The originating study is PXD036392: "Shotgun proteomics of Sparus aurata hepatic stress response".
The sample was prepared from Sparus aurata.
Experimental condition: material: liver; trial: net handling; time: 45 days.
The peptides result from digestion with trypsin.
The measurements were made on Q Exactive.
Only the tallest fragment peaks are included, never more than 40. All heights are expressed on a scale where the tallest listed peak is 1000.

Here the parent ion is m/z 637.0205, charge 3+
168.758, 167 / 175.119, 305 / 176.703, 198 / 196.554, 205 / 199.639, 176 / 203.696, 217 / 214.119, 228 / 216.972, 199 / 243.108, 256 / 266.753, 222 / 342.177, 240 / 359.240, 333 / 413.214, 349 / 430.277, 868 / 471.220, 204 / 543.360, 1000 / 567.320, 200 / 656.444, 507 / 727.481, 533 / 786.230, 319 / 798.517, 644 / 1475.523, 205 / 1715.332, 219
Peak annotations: y1 +R 175.12; y3 +AL 359.24; y4 +A 430.28; y5 +L 543.36; y6 +L 656.44; y7 +A 727.48; y8 +A 798.52; b2 +VN 214.12; b3 +Q 342.18; b4 +A 413.21; internal-NQ 243.11; internal-LNQD 471.22
Putative IDs: {"VNQAVLNQDEAALLAALR": 0.99}
Theoretical neutral mass: 1908.0429 Da
Explained intensity: 70%
Protein: IQ motif containing GTPase activating protein 2 (IQGAP2, A0A671TM12)
Residues: 320-337
Measured neutral mass: 1908.040 Da
Specificity: one end was not made by the enzyme